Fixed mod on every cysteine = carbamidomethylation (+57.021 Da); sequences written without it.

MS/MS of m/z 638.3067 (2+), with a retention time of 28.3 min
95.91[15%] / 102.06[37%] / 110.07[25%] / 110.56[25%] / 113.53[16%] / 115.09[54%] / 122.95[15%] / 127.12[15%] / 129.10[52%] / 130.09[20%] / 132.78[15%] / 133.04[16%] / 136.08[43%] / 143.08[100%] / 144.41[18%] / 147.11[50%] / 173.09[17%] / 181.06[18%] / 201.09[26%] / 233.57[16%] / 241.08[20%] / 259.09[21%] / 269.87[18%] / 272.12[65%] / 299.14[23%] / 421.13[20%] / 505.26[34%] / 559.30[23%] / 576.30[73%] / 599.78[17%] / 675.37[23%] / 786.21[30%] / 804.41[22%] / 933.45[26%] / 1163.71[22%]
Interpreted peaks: 102.06: imm(E) | 115.09: a2+ | 129.10: y1-H2O+ | 130.09: y1-NH3+ | 143.08: b2+ | 147.11: y1+ | 173.09: internal AT | 201.09: internal AE | 241.08: internal EE-H2O | 259.09: internal EE | 272.12: b3+ | 505.26: y5+ | 576.30: y6+ | 675.37: y7+ | 804.41: y8+ | 933.45: y9+
Interpretation: AAEAEEVATDAAK
Estimated confidence: almost certain
Lower-ranked matches: nothing close
PTMs: none
Molecular formula: C52H86N14O23
Monoisotopic mass: 1274.5990 Da
Matched intensity: 62%
Species: Sparus aurata
Order taken from the database: T9-A12

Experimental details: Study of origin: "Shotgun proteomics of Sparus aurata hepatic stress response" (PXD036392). The sample analysed here came from Sparus aurata. Experimental condition: material: liver; trial: net handling; time: 45 days. Proteins were cut into peptides with trypsin. The spectra were recorded on Q Exactive.